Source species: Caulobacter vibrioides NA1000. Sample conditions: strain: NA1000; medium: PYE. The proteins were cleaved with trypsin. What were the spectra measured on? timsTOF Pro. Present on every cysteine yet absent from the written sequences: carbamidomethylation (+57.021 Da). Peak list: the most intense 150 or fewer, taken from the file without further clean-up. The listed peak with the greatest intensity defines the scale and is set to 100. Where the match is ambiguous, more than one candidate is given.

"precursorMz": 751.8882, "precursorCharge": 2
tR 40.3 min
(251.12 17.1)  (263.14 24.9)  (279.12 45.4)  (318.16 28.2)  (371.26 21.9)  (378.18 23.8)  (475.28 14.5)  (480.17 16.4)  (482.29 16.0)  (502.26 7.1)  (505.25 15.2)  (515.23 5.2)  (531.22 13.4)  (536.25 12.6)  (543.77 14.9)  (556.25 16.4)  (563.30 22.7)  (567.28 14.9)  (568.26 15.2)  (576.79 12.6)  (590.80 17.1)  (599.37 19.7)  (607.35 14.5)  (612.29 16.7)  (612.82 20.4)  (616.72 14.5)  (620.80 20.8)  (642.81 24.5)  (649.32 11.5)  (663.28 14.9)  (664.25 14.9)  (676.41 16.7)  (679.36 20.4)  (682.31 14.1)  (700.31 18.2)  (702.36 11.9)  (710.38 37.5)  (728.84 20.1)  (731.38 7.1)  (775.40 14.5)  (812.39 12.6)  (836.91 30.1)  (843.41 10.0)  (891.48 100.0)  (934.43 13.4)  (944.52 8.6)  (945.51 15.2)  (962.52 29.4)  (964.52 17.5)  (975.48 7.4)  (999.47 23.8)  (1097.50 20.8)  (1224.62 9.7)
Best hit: FMVYASEVTSQLK
Probability correct: 90%
Next best: none
Explained intensity: 32%; Cleavages seen: 5 of 12; Protein: Glutathione reductase (CCNA_02387, A0A0H3C9N8); Taxon: Caulobacter vibrioides; Measured neutral mass: 1501.762 Da; Residues the ladder does not order: F1-M2, S6-T9, S10-K13
Peak identities:
475.28	y4
891.48	y8
962.52	y9
563.30	y10++
612.82	y11++
279.12	b2
378.18	b3
612.29	b5
944.52	y9-H2O
1097.50	b10-H2O
251.12	a2